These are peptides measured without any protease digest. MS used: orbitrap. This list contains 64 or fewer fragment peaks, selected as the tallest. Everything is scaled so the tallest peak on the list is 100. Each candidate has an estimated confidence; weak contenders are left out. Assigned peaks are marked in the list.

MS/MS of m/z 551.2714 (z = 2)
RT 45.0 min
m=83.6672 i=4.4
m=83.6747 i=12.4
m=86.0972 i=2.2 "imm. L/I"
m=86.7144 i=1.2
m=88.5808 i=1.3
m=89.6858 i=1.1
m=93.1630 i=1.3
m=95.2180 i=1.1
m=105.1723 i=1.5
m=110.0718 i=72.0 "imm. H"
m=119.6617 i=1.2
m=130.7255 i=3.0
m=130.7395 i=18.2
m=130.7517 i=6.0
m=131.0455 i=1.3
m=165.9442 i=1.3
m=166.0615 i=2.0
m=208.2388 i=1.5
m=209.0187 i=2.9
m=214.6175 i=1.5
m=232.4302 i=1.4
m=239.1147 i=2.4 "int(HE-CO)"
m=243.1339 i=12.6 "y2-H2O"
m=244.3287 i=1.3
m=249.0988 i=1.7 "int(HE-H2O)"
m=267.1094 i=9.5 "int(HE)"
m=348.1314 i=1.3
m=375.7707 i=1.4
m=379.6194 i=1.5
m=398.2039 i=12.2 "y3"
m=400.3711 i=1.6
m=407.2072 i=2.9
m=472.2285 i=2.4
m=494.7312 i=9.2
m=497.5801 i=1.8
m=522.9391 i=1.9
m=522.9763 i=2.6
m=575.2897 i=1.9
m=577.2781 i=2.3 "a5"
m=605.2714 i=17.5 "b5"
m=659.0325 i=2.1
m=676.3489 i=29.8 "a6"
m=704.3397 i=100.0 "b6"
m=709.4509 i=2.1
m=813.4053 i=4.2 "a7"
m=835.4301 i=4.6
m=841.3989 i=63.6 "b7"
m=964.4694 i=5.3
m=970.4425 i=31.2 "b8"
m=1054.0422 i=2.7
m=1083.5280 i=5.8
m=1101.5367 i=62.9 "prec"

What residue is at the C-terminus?
Leucine or isoleucine (L/I)

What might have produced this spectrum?
RETSMVHEL, probability 0.99

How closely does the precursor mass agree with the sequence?
Since the calculated m/z is 551.2715, the error works out to -0.2 ppm.